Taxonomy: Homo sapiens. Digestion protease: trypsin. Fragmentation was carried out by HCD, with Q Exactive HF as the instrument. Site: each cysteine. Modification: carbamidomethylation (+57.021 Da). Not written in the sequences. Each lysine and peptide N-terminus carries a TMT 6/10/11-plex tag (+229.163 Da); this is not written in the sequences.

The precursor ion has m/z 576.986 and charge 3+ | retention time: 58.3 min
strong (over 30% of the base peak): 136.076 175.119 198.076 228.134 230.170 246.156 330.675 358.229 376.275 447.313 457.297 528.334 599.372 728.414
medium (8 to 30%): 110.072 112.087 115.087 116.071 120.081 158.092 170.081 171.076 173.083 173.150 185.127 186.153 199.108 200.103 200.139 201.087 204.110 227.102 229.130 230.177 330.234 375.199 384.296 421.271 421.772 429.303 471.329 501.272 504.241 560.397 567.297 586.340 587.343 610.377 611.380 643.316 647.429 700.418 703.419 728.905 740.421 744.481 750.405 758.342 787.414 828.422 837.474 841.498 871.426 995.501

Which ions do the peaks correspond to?
Imm-R-NH3 at 112.087, y1-NH3 at 158.092, y1 at 175.119, internal-AE at 201.087, y2-NH3 at 229.130, whole tag at 230.170, y2 at 246.156, a1 at 330.234, y5^2 at 330.675, b1 at 358.229, y3 at 375.199, a2 at 429.303, b2 at 457.297, y8^2 at 501.272, y4 at 504.241, b3 at 528.334, b4 at 599.372, y5-NH3 at 643.316, a5 at 700.418, b5 at 728.414, y6-NH3 at 758.342, b6 at 841.498, y7-NH3 at 871.426

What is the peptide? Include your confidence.
QVAAELLDREEAR (very strong, 99%)

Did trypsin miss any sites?
Cleavage was missed after R9, for a total of 1.